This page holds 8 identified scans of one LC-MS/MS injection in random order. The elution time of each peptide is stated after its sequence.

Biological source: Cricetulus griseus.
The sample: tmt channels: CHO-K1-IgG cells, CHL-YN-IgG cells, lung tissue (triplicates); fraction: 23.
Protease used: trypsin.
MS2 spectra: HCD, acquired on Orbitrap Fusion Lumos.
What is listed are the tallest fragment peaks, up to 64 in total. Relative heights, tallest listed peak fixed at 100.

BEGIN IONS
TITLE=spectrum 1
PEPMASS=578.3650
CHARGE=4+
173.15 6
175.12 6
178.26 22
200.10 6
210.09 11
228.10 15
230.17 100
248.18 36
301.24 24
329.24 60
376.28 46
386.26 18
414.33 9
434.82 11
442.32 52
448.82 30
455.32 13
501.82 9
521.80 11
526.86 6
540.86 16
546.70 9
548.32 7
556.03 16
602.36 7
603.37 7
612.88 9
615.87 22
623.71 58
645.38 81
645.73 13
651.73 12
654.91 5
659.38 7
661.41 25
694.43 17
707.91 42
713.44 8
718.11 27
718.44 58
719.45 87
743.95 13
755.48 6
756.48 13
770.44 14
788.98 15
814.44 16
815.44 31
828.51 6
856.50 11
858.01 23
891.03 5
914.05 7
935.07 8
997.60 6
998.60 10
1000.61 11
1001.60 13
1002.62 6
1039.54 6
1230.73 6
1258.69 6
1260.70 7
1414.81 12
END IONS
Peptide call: (+229.16)-VIPK(+229.16)PSPMK(+229.16)PGDK(+229.16) - 99%
What each peak is:
cleaved tag: 230.17
a1: 301.24
b1: 329.24
y1: 376.28
a2: 414.33
b2: 442.32
b4 2+: 448.82
PK(+229.16) internal: 455.32
y5 2+: 501.82
b6 2+: 540.86
y3: 548.32
b9 3+: 556.03
y7 2+: 615.87
y11 3+: 623.71
y4: 645.38
b12 3+: 645.73
b8 2+: 654.91
y8 2+: 659.38
y12 3+: 661.41
y9 2+: 707.91
PSPMK(+229.16) internal: 770.44
y11 2+: 935.07
y7: 1230.73
y9: 1414.81
Eluted at 46.9 min

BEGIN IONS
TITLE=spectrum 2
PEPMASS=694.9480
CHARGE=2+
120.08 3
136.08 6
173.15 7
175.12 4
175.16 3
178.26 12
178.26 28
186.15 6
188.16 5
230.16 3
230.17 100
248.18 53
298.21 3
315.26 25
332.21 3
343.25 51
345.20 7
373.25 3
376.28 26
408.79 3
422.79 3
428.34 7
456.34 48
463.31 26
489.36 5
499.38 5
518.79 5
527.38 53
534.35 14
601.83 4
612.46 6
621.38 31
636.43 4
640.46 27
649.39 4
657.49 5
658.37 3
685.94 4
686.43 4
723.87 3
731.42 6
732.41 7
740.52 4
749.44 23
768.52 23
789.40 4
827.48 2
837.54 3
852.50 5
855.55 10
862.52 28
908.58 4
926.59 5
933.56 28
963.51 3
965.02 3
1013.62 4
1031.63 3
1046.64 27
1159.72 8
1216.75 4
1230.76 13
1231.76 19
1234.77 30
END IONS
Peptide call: (+229.16)-LLALQSASK(+229.16) - 99%
What each peak is:
cleaved tag: 230.17
LAL internal: 298.21
a1: 315.26
b1: 343.25
y1: 376.28
a2: 428.34
b2: 456.34
y2: 463.31
a3: 499.38
b3: 527.38
y3: 534.35
a4: 612.46
y4: 621.38
b4: 640.46
p-H2O 2+: 685.94
p-NH3 2+: 686.43
y5-H2O: 731.42
y5-NH3: 732.41
a5: 740.52
y5: 749.44
b5: 768.52
b6-H2O: 837.54
b6: 855.55
y6: 862.52
b7-H2O: 908.58
b7: 926.59
y7: 933.56
b8: 1013.62
y8: 1046.64
Eluted at 58.1 min

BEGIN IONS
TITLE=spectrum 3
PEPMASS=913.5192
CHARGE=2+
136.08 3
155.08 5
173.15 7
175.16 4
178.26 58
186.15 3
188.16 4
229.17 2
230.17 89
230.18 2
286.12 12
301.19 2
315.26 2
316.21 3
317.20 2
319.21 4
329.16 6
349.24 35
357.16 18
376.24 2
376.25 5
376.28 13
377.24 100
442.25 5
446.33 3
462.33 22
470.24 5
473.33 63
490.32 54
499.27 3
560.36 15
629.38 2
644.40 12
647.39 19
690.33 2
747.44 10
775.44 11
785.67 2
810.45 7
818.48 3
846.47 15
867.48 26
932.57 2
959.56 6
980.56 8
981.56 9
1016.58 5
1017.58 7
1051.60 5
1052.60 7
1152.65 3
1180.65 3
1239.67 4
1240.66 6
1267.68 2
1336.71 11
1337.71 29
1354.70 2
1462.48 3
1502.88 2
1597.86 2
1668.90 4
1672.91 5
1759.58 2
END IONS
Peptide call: (+229.16)-FLPGMAIGYSSPK(+229.16) - 99%
What each peak is:
Imm-Y: 136.08
PG internal: 155.08
cleaved tag: 230.17
PGM internal: 286.12
a1: 349.24
PGMA internal: 357.16
y1: 376.28
b1: 377.24
a2: 462.33
PGMAI internal: 470.24
y2: 473.33
b2: 490.32
y3: 560.36
y4-H2O: 629.38
b4: 644.40
y4: 647.39
a5: 747.44
b5: 775.44
y5: 810.45
a6: 818.48
b6: 846.47
y6: 867.48
b7: 959.56
y7: 980.56
y7 isotope: 981.56
b8: 1016.58
y8: 1051.60
y10: 1239.67
y11: 1336.71
Eluted at 68.4 min

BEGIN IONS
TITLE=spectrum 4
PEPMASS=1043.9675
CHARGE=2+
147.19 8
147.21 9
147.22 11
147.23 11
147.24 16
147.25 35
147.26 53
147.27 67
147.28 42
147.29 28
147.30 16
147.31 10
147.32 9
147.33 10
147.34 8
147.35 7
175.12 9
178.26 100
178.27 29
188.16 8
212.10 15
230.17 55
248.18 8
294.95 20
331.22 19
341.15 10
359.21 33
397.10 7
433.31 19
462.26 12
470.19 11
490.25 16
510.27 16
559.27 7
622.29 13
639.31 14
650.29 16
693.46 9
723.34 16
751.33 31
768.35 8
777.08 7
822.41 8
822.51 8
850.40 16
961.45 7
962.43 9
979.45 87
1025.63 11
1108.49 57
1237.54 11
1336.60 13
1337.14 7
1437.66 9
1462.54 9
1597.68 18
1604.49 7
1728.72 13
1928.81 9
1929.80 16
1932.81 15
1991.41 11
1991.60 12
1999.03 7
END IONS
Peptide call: (+229.16)-EMC(+57.02)TVEEPNEEFTSR - 99%
What each peak is:
y1: 175.12
cleaved tag: 230.17
a1: 331.22
EPN internal: 341.15
b1: 359.21
a2: 462.26
EEPN internal: 470.19
b2: 490.25
y4: 510.27
a3: 622.29
y5: 639.31
b3: 650.29
a4: 723.34
b4: 751.33
y6: 768.35
a5: 822.41
b5: 850.40
y8-NH3: 962.43
b6: 979.45
b7: 1108.49
y10: 1237.54
y11: 1336.60
y12: 1437.66
y13: 1597.68
y14: 1728.72
Eluted at 49.4 min

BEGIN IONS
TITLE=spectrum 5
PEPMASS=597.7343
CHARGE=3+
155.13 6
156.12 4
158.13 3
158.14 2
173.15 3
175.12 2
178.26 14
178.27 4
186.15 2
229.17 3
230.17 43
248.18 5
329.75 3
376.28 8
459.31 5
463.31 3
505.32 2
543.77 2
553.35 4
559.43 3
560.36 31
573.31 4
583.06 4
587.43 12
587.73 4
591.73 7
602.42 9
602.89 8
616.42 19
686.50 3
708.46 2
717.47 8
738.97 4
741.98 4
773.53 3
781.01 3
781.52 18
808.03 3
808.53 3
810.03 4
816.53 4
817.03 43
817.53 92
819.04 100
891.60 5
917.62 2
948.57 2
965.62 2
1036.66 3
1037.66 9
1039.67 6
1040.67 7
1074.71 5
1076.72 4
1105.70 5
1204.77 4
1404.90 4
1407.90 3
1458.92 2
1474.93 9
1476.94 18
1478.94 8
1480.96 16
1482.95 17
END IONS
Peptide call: (+229.16)-K(+229.16)VSTK(+229.16)PSK(+229.16) - 99%
What each peak is:
cleaved tag: 230.17
y1: 376.28
y4 2+: 459.31
y2: 463.31
y6 2+: 553.35
a1: 559.43
y3: 560.36
b1: 587.43
p-H2O 3+: 591.73
y7 2+: 602.89
b5 2+: 616.42
b2: 686.50
b7 2+: 708.46
b3: 773.53
y4: 917.62
y6: 1105.70
y7: 1204.77
Eluted at 28.9 min

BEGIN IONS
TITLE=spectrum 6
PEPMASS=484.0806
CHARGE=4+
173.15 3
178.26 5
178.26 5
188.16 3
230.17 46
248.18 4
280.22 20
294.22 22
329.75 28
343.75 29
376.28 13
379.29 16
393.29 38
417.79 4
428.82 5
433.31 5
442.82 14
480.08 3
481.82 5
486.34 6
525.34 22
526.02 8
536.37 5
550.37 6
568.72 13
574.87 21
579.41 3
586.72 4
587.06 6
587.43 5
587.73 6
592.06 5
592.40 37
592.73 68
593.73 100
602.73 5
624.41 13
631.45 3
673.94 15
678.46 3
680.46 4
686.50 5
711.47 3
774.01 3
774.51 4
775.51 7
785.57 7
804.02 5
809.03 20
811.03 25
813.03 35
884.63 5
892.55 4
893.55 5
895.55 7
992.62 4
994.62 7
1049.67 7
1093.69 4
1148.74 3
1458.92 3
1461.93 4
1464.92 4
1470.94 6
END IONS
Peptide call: (+229.16)-K(+229.16)VVVSQTK(+229.16)K(+229.16) - 99%
What each peak is:
cleaved tag: 230.17
b1 2+: 294.22
b2 2+: 343.75
y1: 376.28
b3 2+: 393.29
y3 2+: 417.79
b4 2+: 442.82
y4 2+: 481.82
b5 2+: 486.34
y5 2+: 525.34
b6 2+: 550.37
y6 2+: 574.87
b1: 587.43
y7 2+: 624.41
y8 2+: 673.94
b2: 686.50
b3: 785.57
b4: 884.63
y5: 1049.67
y6: 1148.74
Eluted at 33.9 min

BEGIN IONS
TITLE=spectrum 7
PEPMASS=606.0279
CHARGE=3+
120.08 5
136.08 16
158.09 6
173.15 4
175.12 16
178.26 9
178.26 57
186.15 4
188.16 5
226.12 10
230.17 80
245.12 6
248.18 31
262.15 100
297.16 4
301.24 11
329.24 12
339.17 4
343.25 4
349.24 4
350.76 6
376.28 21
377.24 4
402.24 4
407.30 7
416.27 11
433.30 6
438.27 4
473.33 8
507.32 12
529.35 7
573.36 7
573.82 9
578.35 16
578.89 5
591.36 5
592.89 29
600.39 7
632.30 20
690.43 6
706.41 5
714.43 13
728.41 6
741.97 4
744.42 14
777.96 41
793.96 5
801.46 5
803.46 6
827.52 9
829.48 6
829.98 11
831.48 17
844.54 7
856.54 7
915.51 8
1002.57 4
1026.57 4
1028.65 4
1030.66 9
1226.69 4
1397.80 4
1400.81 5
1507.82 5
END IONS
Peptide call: (+229.16)-VSLANLK(+229.16)PSADSR - 99%
What each peak is:
y1-NH3: 158.09
y1: 175.12
cleaved tag: 230.17
y2-NH3: 245.12
y2: 262.15
a1: 301.24
b1: 329.24
b2: 416.27
b3: 529.35
b7 2+: 592.89
b4: 600.39
y6: 632.30
b5: 714.43
y12 2+: 744.42
b11 2+: 777.96
b6: 827.52
y11: 1400.81
Eluted at 53.5 min

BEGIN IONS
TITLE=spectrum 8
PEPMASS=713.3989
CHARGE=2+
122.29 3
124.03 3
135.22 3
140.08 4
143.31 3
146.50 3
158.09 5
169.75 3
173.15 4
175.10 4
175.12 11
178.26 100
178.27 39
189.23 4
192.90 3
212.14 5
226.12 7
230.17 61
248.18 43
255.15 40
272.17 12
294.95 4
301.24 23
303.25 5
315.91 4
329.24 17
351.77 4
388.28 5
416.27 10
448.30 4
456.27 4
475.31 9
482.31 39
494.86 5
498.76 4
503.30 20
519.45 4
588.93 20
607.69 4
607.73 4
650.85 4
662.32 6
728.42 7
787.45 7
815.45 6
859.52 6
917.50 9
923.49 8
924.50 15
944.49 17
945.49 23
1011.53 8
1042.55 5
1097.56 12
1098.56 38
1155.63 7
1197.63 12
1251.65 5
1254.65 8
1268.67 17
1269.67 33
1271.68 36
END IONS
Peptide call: (+229.16)-VSSPQSEPLPR - 99%
What each peak is:
y1-NH3: 158.09
y1: 175.12
cleaved tag: 230.17
y2-NH3: 255.15
y2: 272.17
a1: 301.24
b1: 329.24
a2: 388.28
b2: 416.27
a3: 475.31
y4: 482.31
b3: 503.30
b5: 728.42
a6: 787.45
b6: 815.45
y8: 923.49
b7: 944.49
y10: 1097.56
Eluted at 37.6 min